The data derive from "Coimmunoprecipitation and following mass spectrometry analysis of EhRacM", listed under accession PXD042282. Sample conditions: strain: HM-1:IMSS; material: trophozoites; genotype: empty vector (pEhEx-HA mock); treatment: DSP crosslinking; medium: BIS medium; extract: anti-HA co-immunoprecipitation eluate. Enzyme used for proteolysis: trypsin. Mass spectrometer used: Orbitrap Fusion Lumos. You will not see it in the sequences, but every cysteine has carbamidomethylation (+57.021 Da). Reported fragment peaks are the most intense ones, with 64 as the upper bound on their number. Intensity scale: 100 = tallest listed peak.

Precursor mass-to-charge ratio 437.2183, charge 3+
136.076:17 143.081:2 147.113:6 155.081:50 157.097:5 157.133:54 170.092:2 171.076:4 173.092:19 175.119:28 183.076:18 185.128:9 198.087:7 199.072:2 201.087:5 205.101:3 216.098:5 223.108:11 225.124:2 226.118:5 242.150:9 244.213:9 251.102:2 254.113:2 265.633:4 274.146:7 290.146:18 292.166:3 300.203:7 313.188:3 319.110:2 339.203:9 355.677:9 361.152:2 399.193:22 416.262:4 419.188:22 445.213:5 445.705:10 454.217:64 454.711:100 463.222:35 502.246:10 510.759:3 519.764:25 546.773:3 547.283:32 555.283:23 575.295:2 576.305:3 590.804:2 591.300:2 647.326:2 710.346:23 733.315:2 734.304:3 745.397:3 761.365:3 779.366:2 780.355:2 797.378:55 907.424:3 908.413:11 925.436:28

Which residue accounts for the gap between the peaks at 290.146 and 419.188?
That is a gap of 129.042, so it matches glutamate (E) (residue mass 129.043).

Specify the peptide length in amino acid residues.
The peptide is 11 residues long.

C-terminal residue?
R = arginine.

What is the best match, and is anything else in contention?
EAAIQSYKEDR
Assignment confidence: 0.99

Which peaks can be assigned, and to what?
immonium Y = 136.076, internal AA = 143.081, internal AI-CO = 157.133, a2 = 173.092, y1 = 175.119, b2-H2O = 183.076, internal AI = 185.128, internal QS-H2O = 198.087, b2 = 201.087, internal QS = 216.098, internal SY-CO = 223.108, internal IQ = 242.150, internal SY = 251.102, b3-H2O = 254.113, y4-NH3++ = 265.633, y4++ = 274.146, y2 = 290.146, internal YK = 292.166, internal AIQ = 313.188, y5++ = 355.677, y6++ = 399.193, y3 = 419.188, y7-H2O++ = 454.217, y7-NH3++ = 454.711, y7++ = 463.222, y8++ = 519.764, y9-NH3++ = 546.773, y4 = 547.283, y9++ = 555.283, y10++ = 590.804, y10++ isotope = 591.300, y5 = 710.346, y6-H2O = 779.366, y6-NH3 = 780.355, y6 = 797.378, y7-H2O = 907.424, y7-NH3 = 908.413, y7 = 925.436

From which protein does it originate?
Uncharacterized protein (EHI_083620, C4M946), residues 382 to 392.

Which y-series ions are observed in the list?
y1, y2, y3, y4, y5, y6, y7, y8, y9 and y10.

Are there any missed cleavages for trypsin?
Number missed: 1, directly after K8.

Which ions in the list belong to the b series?
b2.